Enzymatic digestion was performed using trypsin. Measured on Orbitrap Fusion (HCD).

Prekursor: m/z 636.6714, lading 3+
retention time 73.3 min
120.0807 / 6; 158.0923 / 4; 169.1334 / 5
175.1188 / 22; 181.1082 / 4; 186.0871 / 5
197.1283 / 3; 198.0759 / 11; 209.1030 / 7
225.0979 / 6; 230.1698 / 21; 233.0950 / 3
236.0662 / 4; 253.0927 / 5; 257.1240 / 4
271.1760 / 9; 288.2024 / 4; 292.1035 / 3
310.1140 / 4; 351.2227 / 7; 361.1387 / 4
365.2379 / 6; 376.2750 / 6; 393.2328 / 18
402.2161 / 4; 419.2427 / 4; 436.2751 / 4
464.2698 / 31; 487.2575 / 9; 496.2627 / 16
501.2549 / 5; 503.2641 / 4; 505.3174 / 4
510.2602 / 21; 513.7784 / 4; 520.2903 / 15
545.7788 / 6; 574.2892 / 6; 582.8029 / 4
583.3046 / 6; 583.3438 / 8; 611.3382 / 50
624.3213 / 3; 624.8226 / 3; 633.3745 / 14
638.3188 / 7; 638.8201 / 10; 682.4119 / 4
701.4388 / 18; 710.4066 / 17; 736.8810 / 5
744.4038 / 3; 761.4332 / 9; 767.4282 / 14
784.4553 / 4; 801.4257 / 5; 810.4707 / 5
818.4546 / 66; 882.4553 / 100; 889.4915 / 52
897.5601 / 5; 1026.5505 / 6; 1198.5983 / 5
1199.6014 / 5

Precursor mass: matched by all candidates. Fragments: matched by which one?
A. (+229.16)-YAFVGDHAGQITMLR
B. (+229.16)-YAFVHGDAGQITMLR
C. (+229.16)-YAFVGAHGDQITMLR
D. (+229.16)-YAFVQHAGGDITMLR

Option A, (+229.16)-YAFVGDHAGQITMLR. b and y ions matched: 21 for A, 17 for B, 14 for C and 11 for D.

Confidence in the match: 0.99
Annotation: 882.4553 = b6 | 818.4546 = y7 | 889.4915 = y8 | 611.3382 = b3 | 464.2698 = b2 | 175.1188 = y1 | 230.1698 = tag ion | 510.2602 = b7(2+) | 393.2328 = b1 | 710.4066 = b4 | 520.2903 = y4 | 767.4282 = b5 | 633.3745 = y5 | 638.8201 = b10(2+) isotope | 761.4332 = y6 | 271.1760 = y2-NH3 | 583.3438 = a3 | 209.1030 = internal HA | 638.3188 = b10(2+) | 120.0807 = Imm-F | 1026.5505 = y9 | 225.0979 = internal DH-CO | 574.2892 = b9(2+) | 545.7788 = b8(2+) | 365.2379 = a1 | 1199.6014 = y11 isotope | 501.2549 = b7-H2O(2+) | 801.4257 = y7-NH3 | 1198.5983 = y11 | 186.0871 = internal GQ | 253.0927 = internal DH | 257.1240 = internal AGQ | 158.0923 = y1-NH3 | 419.2427 = y3 | 513.7784 = y9(2+) | 181.1082 = internal HA-CO | 402.2161 = y3-NH3 | 310.1140 = internal GDH | 503.2641 = y4-NH3 | 436.2751 = a2 | 288.2024 = y2 | 682.4119 = a4 | 744.4038 = y6-NH3 | 233.0950 = internal TM